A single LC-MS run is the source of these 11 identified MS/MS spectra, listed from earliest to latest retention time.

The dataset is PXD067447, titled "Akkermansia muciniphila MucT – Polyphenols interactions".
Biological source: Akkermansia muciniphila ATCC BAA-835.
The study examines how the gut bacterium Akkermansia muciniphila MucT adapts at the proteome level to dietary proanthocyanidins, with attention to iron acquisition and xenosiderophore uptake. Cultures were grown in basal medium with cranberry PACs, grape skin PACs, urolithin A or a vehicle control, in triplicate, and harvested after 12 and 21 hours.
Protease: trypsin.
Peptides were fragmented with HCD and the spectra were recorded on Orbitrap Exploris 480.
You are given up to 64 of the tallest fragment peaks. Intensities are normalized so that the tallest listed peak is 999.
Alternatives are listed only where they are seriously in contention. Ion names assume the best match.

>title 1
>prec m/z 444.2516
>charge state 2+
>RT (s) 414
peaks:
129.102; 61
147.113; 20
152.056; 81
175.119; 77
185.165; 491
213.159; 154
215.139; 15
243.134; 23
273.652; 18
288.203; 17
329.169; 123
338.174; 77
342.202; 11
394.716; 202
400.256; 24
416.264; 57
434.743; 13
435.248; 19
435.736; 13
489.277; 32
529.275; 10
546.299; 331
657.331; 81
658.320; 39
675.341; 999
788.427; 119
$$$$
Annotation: {"175.12": "y1", "489.28": "y4", "546.30": "y5", "273.65": "y5(2+)", "675.34": "y6", "338.17": "y6(2+)", "788.43": "y7", "394.72": "y7(2+)", "213.16": "b2", "342.20": "b3", "529.28": "y5-NH3", "657.33": "y6-H2O", "658.32": "y6-NH3", "329.17": "y6-H2O(2+)", "185.17": "a2", "435.25": "p-H2O(2+)", "435.74": "p-NH3(2+)", "215.14": "internal IE-CO", "243.13": "internal IE"}
Possible peptides:
1. VIEGGKER, probability 99%
Mods: none
Calculated monoisotopic mass: 886.4872 Da

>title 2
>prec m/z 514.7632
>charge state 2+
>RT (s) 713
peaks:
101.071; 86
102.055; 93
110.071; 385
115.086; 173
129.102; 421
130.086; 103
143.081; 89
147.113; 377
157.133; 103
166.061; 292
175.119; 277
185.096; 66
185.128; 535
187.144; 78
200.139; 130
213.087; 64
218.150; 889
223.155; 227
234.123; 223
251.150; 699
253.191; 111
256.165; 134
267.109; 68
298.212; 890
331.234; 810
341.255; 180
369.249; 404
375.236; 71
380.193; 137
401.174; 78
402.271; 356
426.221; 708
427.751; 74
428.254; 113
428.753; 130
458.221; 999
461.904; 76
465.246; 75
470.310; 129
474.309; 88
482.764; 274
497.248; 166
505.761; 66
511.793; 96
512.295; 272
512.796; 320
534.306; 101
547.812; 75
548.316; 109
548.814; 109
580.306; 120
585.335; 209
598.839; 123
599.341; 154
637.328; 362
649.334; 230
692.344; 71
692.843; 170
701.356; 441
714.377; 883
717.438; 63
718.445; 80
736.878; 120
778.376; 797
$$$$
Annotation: {"175.12": "y1", "534.31": "y4", "649.33": "y5", "778.38": "y6", "458.22": "y7(2+)", "251.15": "b2", "380.19": "b3", "470.31": "y4-CH4SO", "585.34": "y5-CH4SO", "714.38": "y6-CH4SO", "426.22": "y7-CH4SO(2+)", "223.16": "a2", "482.76": "p-CH4SO(2+)", "505.76": "p-H2O(2+)", "102.06": "immonium E", "110.07": "immonium H"}
Possible peptides:
1. LHEDLVM(+15.99)R, probability 99%
Mods: oxidation on M7
Calculated monoisotopic mass: 1027.5121 Da

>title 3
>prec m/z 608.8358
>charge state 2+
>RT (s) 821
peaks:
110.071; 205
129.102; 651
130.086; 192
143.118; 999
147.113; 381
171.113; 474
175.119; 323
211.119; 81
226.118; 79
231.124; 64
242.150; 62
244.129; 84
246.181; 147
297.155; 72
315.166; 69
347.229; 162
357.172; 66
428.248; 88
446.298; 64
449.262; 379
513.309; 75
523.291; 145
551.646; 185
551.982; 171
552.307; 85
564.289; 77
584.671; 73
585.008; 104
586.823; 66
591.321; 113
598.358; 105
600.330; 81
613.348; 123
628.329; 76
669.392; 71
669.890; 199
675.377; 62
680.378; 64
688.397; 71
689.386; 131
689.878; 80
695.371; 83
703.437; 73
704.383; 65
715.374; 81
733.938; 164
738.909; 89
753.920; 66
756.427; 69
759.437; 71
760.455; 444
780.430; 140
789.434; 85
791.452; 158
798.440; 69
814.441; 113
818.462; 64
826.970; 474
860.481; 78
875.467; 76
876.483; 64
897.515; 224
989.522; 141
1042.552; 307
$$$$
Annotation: {"175.12": "y1", "688.40": "y6", "759.44": "y7", "860.48": "y8", "989.52": "y9", "715.37": "b7", "814.44": "b8", "1042.55": "b10", "211.12": "b2-NH3"}
Possible peptides:
1. ARETASVVLDR, probability 90%
Mods: none
Calculated monoisotopic mass: 1215.6571 Da
Probable second peptide in the scan: AVADKLAEKHGGSIVTVK/3 at m/z 608.35, with y1 147.11, b2 171.11, b3 242.15, y2 246.18, y3 347.23, y4 446.30, b6 598.36, b7 669.39, y7 703.44, y8 760.46, b8 798.44, y9 897.52

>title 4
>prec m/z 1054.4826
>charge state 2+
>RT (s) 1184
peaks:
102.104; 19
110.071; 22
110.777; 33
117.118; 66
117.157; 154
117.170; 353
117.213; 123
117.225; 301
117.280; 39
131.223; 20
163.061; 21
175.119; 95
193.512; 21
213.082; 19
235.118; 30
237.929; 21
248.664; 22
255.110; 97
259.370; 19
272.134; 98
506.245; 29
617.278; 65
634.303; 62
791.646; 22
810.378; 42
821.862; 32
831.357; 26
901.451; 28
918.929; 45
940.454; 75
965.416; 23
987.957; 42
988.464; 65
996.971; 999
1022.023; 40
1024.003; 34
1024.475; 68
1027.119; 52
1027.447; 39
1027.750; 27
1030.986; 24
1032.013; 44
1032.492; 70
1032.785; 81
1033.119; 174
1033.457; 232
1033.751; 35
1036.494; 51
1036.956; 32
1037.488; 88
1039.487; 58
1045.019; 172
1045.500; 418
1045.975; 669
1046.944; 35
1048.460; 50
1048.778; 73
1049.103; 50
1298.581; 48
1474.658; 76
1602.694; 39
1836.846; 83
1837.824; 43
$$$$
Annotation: {"175.12": "y1", "810.38": "y8", "1474.66": "y14", "1602.69": "y15", "1836.85": "y17", "918.93": "y17(2+)", "996.97": "y18(2+)", "272.13": "b2", "506.25": "b4", "634.30": "b5", "1298.58": "b11", "987.96": "y18-H2O(2+)", "988.46": "y18-NH3(2+)", "255.11": "b2-NH3", "617.28": "b5-NH3", "1024.48": "b8-NH3", "821.86": "b15-H2O(2+)", "1045.98": "p-NH3(2+)", "235.12": "internal PH", "110.07": "immonium H"}
Possible peptides:
1. DRPHQPFYGAETASCVSSR, probability 90%
Mods: none
Calculated monoisotopic mass: 2106.9541 Da

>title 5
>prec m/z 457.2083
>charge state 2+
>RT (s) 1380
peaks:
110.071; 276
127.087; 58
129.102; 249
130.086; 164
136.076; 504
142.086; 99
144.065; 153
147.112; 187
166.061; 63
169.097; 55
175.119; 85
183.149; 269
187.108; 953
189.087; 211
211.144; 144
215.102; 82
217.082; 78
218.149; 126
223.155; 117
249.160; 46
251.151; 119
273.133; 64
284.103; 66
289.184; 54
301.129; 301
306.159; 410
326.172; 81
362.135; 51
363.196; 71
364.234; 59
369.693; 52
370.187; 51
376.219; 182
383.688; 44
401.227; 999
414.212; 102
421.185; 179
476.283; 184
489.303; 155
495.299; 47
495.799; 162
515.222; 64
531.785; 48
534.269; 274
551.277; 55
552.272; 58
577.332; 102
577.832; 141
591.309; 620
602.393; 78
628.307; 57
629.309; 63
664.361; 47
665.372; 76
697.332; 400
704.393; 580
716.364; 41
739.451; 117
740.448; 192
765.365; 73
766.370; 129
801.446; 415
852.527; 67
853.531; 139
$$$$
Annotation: {"175.12": "y1", "306.16": "y2", "421.19": "y3", "534.27": "y4", "697.33": "y5", "217.08": "b2", "362.14": "b3-H2O", "189.09": "a2", "136.08": "immonium Y"}
Possible peptides:
1. DTYLDMR, probability 99%
Mods: none
Calculated monoisotopic mass: 912.4011 Da
Probable second peptide in the scan: IPLDISTR/2 at m/z 457.77, with b2 211.14, y3 363.20, y4 476.28, y5 591.31, y6 704.39, y7 801.45

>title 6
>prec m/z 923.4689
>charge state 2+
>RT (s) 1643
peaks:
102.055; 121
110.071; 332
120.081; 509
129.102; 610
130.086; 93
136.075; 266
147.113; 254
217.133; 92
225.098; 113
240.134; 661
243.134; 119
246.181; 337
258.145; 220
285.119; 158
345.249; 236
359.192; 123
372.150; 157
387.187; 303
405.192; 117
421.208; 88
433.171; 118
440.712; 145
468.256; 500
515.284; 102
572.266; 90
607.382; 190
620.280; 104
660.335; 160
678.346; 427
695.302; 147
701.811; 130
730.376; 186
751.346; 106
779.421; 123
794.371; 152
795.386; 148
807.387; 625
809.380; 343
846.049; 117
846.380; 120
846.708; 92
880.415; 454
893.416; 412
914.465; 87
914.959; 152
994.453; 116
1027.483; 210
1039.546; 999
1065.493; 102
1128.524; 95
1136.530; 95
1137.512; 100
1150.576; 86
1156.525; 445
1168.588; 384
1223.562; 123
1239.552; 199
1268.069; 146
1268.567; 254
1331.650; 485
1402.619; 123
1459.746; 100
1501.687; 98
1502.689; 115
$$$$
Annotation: {"147.11": "y1", "246.18": "y2", "345.25": "y3", "607.38": "y5", "1039.55": "y9", "1168.59": "y10", "1331.65": "y11", "1459.75": "y12", "730.38": "y12(2+)", "258.15": "b3", "387.19": "b4", "515.28": "b5", "678.35": "b6", "807.39": "b7", "1239.55": "b11", "620.28": "b11(2+)", "1402.62": "b12", "701.81": "b12(2+)", "1501.69": "b13", "751.35": "b13(2+)", "129.10": "y1-H2O", "130.09": "y1-NH3", "1150.58": "y10-H2O", "240.13": "b3-H2O", "660.34": "b6-H2O", "359.19": "a4", "914.47": "p-H2O(2+)", "914.96": "p-NH3(2+)", "243.13": "internal LE", "421.21": "internal EKY", "433.17": "internal PYGD", "695.30": "internal PYGDYV", "102.06": "immonium E", "136.08": "immonium Y", "1502.69": "b13 M+1"}
Possible peptides:
1. GSLEKYEPYGDYVVVK, probability 99%
Mods: none
Calculated monoisotopic mass: 1844.9196 Da
Probable second peptide in the scan: RPVDPEDAFEPFGWEKNNDSHSAATPSHSISHE/4 at m/z 923.42, with y2 285.12, y3 372.15, b4 468.26, y5 572.27, b7 809.38, b8 880.42, y8 893.42, y9 994.45, b9 1027.48, y10 1065.49, y11 1136.53, b10 1156.53, y12 1223.56

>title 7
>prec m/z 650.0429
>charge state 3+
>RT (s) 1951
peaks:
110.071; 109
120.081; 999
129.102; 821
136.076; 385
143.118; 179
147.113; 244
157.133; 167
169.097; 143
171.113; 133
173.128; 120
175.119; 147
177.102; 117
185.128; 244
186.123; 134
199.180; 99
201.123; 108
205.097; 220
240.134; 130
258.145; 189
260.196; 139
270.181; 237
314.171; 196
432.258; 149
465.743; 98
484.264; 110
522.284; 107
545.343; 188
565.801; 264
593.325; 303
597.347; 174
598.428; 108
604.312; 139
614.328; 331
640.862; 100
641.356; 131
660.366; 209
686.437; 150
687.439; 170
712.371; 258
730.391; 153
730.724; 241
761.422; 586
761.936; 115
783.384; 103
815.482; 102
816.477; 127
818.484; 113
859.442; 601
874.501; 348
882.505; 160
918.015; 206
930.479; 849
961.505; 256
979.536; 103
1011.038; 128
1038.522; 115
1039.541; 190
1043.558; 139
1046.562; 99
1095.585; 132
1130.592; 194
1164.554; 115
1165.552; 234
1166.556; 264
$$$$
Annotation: {"175.12": "y1", "432.26": "y4", "545.34": "y5", "660.37": "y6", "761.42": "y7", "874.50": "y8", "882.51": "y15(2+)", "918.02": "y16(2+)", "185.13": "b2", "314.17": "b3", "157.13": "a2", "136.08": "immonium Y"}
Possible peptides:
1. IAELYKDKILTDISGIR, probability 99%
Mods: none
Calculated monoisotopic mass: 1947.1041 Da
Probable second peptide in the scan: GLSIAFDLATHR/2 at m/z 650.86, with b2 171.11, b3 258.15, y4 484.26, y5 597.35, y6 712.37, y7 859.44, y8 930.48, y9 1043.56, y10 1130.59

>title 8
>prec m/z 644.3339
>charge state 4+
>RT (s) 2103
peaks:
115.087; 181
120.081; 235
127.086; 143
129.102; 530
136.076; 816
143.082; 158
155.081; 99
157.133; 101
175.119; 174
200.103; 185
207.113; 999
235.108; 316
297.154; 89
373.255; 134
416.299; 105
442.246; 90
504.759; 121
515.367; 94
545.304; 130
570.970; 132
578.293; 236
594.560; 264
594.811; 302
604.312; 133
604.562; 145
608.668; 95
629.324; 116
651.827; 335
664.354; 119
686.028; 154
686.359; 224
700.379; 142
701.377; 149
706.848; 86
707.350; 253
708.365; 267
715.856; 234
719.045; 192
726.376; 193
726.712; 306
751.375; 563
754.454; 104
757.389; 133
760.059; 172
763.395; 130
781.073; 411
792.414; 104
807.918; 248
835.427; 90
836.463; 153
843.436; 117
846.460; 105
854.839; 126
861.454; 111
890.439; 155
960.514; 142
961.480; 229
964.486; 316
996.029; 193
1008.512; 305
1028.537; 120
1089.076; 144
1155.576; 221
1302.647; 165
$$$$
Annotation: {"175.12": "y1", "416.30": "y3", "515.37": "y4", "846.46": "y14(2+)", "960.51": "y16(2+)", "996.03": "y17(2+)", "664.35": "y17(3+)", "1089.08": "y19(2+)", "726.38": "y19(3+)", "760.06": "y20(3+)", "792.41": "y21(3+)", "594.56": "y21(4+)", "143.08": "b2", "200.10": "b3", "297.15": "b4", "890.44": "b18-H2O(2+)", "115.09": "a2", "120.08": "immonium F", "594.81": "y21(4+) M+1", "726.71": "y19(3+) M+1"}
Possible peptides:
1. AAGPTGEADIIRSLNESDDFVLKR, probability 90%
Mods: none
Calculated monoisotopic mass: 2573.3085 Da
Probable second peptide in the scan: GNAAIAQFFGDKYGDVVR/3 at m/z 643.33, with y3 373.26, y5 545.30, y6 708.37, y7 836.46, y9 1008.51, y10 1155.58, y11 1302.65

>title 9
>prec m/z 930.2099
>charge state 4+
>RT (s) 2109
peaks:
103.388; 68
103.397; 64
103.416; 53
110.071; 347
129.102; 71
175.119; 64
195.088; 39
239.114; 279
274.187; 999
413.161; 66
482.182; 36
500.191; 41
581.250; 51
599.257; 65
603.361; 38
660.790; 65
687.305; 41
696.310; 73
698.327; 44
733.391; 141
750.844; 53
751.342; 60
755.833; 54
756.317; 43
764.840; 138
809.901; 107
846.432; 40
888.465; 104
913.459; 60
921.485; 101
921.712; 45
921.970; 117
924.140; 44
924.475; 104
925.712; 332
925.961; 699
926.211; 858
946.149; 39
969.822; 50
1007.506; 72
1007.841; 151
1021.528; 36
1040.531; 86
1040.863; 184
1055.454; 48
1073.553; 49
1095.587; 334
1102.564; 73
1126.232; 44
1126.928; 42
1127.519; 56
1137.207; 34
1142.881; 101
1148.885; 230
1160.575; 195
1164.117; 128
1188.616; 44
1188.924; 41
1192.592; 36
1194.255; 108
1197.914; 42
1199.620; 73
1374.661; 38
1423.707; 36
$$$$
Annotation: {"175.12": "y1", "274.19": "y2", "733.39": "y12(2+)", "1095.59": "y19(2+)", "1164.12": "y20(2+)", "1199.62": "y21(2+)", "888.47": "y24(3+)", "1007.51": "y28(3+)", "1040.53": "y29(3+)", "1073.55": "y30(3+)", "1102.56": "y31(3+)", "1126.23": "y32(3+)", "1160.58": "y33(3+)", "1194.26": "y34(3+)", "239.11": "b2", "413.16": "b4", "500.19": "b5", "599.26": "b6", "698.33": "b7", "1055.45": "b11", "660.79": "b14(2+)", "696.31": "b15(2+)", "764.84": "b16(2+)", "1148.89": "b33(3+)", "482.18": "b5-H2O", "581.25": "b6-H2O", "687.31": "b15-H2O(2+)", "755.83": "b16-H2O(2+)", "756.32": "b16-NH3(2+)", "925.71": "p-H2O(4+)", "925.96": "p-NH3(4+)", "110.07": "immonium H", "926.21": "p-NH3(4+) M+1", "1007.84": "y28(3+) M+1", "1040.86": "y29(3+) M+1"}
Possible peptides:
1. HTCASVVNAGDGAHAHPSQALLDSFTIREVFPDVR, probability 90%
Mods: none
Calculated monoisotopic mass: 3716.8118 Da

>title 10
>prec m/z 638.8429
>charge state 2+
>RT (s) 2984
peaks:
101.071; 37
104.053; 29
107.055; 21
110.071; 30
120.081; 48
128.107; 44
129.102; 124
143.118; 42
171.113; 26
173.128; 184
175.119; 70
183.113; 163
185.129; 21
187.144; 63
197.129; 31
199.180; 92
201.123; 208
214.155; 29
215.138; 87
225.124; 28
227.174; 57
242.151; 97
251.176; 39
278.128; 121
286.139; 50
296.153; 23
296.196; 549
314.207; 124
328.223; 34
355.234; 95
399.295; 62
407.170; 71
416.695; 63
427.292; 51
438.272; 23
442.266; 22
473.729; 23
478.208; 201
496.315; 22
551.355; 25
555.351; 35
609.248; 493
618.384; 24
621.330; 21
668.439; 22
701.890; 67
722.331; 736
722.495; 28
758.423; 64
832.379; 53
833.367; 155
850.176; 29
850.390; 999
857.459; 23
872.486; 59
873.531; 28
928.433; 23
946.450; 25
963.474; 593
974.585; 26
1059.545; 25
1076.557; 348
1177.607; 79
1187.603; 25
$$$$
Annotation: {"175.12": "y1", "278.13": "y2", "407.17": "y3", "478.21": "y4", "609.25": "y5", "722.33": "y6", "850.39": "y7", "963.47": "y8", "1076.56": "y9", "1177.61": "y10", "201.12": "b2", "314.21": "b3", "427.29": "b4", "555.35": "b5", "668.44": "b6", "832.38": "y7-H2O", "833.37": "y7-NH3", "416.70": "y7-H2O(2+)", "946.45": "y8-NH3", "473.73": "y8-NH3(2+)", "183.11": "b2-H2O", "296.20": "b3-H2O", "173.13": "a2", "399.30": "a4", "187.14": "internal TL-CO", "197.13": "internal TL-H2O", "199.18": "internal LL-CO", "214.16": "internal LQ-CO", "215.14": "internal TL", "227.17": "internal LL", "242.15": "internal LQ", "328.22": "internal TLL", "355.23": "internal LLQ", "101.07": "immonium Q", "104.05": "immonium M"}
Possible peptides:
1. VTLLQLMAECR, probability 99%
Mods: none
Calculated monoisotopic mass: 1275.6679 Da

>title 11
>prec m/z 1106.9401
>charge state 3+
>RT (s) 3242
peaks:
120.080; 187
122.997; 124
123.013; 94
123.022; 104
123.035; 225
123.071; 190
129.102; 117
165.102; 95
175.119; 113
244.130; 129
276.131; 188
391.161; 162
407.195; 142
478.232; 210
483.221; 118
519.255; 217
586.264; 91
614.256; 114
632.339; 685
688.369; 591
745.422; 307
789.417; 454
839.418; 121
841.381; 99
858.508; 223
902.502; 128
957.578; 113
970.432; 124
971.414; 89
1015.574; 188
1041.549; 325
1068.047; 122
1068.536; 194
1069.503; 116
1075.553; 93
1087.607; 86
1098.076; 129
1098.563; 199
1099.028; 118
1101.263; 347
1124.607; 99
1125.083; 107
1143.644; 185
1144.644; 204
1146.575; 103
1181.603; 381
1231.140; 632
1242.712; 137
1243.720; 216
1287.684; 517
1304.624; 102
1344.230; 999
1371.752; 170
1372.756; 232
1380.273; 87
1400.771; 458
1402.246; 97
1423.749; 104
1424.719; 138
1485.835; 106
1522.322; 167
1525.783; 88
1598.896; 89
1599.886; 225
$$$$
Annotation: {"175.12": "y1", "1075.55": "y10", "1146.58": "y11", "839.42": "y15(2+)", "1068.05": "y19(2+)", "1181.60": "y21(2+)", "1231.14": "y22(2+)", "1287.68": "y23(2+)", "1400.77": "y25(2+)", "1522.32": "y27(2+)", "276.13": "b2", "391.16": "b3", "519.26": "b4", "632.34": "b5", "745.42": "b6", "858.51": "b7", "957.58": "b8", "1344.23": "b24(2+)", "1101.26": "p-NH3(3+)", "244.13": "internal DK", "120.08": "immonium F"}
Possible peptides:
1. FQDKILIVNLSQLERVFEAGATVDENTLR, probability 90%
Mods: none
Calculated monoisotopic mass: 3317.7620 Da